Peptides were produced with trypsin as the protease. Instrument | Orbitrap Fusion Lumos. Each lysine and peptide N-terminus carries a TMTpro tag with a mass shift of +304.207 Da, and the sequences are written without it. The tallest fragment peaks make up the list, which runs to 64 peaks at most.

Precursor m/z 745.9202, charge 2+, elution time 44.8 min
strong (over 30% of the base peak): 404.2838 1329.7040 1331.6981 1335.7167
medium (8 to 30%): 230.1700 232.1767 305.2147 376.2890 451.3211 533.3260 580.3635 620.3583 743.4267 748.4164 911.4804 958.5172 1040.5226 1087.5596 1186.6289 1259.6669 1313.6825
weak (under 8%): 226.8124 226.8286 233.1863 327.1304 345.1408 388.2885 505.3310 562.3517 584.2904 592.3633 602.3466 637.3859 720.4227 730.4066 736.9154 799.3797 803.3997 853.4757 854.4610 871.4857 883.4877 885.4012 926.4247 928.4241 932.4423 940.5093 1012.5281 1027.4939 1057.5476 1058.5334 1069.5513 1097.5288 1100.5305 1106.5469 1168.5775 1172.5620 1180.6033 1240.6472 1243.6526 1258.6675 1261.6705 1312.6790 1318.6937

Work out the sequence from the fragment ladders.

The neutral mass is 1489.826 Da for the 2+ precursor at m/z 745.9202.

Take water plus a proton (19.018) as the start and read the y series from the C-terminus:
y1 451.3211: +432.3033 = K(+304.21)
y2 580.3635: +129.0424 = E
y3 743.4267: +163.0632 = Y
y4 871.4857: +128.0590 = Q
y5 958.5172: +87.0315 = S
y6 1087.5596: +129.0424 = E
From the final y ion to the whole peptide (MH+): 403.27 = V with the terminal +304.21

The b series is read from the N-terminus and starts from a proton (1.007):
b1 404.2838: +403.2765 = V with the terminal +304.21
b2 533.3260: +129.0422 = E
b3 620.3583: +87.0323 = S
b4 748.4164: +128.0581 = Q
b5 911.4804: +163.0640 = Y
b6 1040.5226: +129.0422 = E
The whole peptide (MH+ - H2O) lies 432.30 above the last b ion, matching K(+304.21)

Peptide: VESQYEK | calculated mass: 1489.827 Da.

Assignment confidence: 99%
Annotated peaks:
- tag ion, 305.21
- int ESQ-H2O, 327.13
- int ESQ, 345.14
- a1, 376.29
- b1, 404.28
- y1, 451.32
- a2, 505.33
- b2, 533.33
- y2-H2O, 562.35
- y2, 580.36
- a3, 592.36
- b3-H2O, 602.35
- b3, 620.36
- a4, 720.42
- b4-H2O, 730.41
- prec-H2O++, 736.92
- y3, 743.43
- b4, 748.42
- y4-H2O, 853.48
- y4-NH3, 854.46
- y4, 871.49
- a5, 883.49
- b5, 911.48
- y5-H2O, 940.51
- y5, 958.52
- a6, 1012.53
- b6, 1040.52
- y6-H2O, 1069.55
- y6, 1087.56